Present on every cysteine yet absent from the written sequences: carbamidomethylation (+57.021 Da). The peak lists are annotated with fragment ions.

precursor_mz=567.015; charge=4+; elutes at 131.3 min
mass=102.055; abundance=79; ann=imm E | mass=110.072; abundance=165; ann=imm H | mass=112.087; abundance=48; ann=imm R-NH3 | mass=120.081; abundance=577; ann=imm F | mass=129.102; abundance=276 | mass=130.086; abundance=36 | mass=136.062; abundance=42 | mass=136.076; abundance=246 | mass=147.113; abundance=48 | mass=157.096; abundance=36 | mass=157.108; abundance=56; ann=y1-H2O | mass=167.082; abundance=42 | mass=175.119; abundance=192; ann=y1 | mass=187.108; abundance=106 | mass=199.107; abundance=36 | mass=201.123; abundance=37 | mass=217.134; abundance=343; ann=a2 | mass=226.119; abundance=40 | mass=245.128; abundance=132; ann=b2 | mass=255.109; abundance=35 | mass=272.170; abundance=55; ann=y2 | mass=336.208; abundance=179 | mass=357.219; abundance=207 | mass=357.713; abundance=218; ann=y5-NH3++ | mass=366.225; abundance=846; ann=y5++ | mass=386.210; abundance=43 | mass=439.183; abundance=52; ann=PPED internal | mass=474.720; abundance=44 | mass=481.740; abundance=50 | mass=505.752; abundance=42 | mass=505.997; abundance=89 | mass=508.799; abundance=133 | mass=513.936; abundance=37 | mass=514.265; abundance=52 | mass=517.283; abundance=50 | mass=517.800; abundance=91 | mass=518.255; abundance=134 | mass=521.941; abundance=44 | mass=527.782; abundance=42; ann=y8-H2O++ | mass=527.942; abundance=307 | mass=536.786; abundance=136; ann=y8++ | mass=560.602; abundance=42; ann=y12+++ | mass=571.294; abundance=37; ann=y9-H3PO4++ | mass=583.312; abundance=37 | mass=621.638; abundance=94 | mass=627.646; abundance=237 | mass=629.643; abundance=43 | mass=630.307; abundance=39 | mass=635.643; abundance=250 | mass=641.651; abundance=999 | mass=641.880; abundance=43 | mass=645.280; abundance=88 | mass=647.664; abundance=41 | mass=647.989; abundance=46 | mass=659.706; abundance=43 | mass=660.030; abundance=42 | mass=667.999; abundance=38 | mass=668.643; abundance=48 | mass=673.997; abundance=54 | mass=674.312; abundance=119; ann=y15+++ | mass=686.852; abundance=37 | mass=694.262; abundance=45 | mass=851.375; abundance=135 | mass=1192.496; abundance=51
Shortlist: {"FPPEDFRHS(ph)PEDFRRPR": "90%"}
Modifications: phosphorylation on S9
Backbone bonds with an ion: 6 of 16
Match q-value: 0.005
Neutral mass: 2264.031 Da

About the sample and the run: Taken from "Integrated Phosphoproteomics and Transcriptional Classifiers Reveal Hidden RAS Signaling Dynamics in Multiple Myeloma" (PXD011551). Sample origin: Homo sapiens. Conditions of this sample: health: multiple myeloma; strain: AMO-1; extract: phosphopeptide enrichment (Fe3+-IMAC). Digestion was done with trypsin. The spectra come from Q Exactive Plus, and fragmentation was by HCD.